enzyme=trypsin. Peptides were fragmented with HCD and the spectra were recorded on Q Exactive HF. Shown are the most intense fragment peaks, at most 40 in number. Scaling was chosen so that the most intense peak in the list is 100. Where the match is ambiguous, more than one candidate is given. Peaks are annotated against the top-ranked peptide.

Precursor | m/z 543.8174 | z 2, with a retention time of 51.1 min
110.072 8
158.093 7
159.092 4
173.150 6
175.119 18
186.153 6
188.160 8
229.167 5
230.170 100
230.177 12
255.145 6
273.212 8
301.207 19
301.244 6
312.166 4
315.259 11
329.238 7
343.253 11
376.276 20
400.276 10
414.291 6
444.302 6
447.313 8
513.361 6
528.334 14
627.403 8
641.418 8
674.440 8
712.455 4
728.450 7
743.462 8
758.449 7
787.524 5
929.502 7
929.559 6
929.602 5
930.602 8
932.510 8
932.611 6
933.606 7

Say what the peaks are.
175.119 (y1), 343.253 (b1), 444.302 (b2), 758.449 (b4), 158.093 (y1-NH3), 255.145 (y2-NH3), 312.166 (y3-NH3), 315.259 (a1), 159.092 (imm. W), 230.170 (tag ion)

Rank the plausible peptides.
(+229.16)-LTWQGPR
Match confidence: strong

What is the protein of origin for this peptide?
Methenyltetrahydrofolate synthase domain-containing protein (MTHFSD, Q2M296), residues 336 to 342.

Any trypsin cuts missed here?
The peptide contains none.